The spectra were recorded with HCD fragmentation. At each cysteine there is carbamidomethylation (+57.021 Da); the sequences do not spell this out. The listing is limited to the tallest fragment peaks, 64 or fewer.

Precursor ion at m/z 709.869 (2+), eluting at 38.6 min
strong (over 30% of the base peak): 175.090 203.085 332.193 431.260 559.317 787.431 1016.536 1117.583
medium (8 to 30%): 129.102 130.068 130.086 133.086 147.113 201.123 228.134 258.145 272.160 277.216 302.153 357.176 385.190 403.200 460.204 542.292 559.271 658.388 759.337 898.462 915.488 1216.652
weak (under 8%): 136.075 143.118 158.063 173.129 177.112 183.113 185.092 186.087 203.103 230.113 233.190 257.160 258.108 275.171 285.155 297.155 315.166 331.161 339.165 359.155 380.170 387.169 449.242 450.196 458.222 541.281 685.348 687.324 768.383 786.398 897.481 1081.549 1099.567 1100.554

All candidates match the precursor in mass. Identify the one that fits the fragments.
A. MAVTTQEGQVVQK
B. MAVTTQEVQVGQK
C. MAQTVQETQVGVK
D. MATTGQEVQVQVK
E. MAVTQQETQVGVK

B

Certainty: 99%
Annotation: 203.085 = b2; 175.090 = a2; 1117.583 = y10; 332.193 = y3; 431.260 = y4; 1016.536 = y9; 787.431 = y7; 559.317 = y5; 658.388 = y6; 302.153 = b3; 915.488 = y8; 147.113 = y1; 898.462 = y8-17; 201.123 = int(VT); 1216.652 = y11; 542.292 = y5-17; 129.102 = y1-18; 228.134 = int(VQ); 357.176 = int(QEV); 130.086 = y1-17; 460.204 = int(TTQE); 403.200 = b4; 385.190 = b4-18; 258.145 = y2-17; 272.160 = int(AVT); 1100.554 = y10-17; 359.155 = int(TQE); 897.481 = y8-18; 173.129 = int(VT-28); 1099.567 = y10-18; 275.171 = y2; 230.113 = int(TQ); 257.160 = y2-18; 285.155 = int(QVG); 258.108 = int(QE); 203.103 = int(TT); 449.242 = y8-18^2+; 185.092 = int(TT-18); 315.166 = y3-17; 458.222 = int(TQEV); 183.113 = int(VT-18); 186.087 = int(GQ); 331.161 = int(TTQ); 339.165 = int(QEV-18)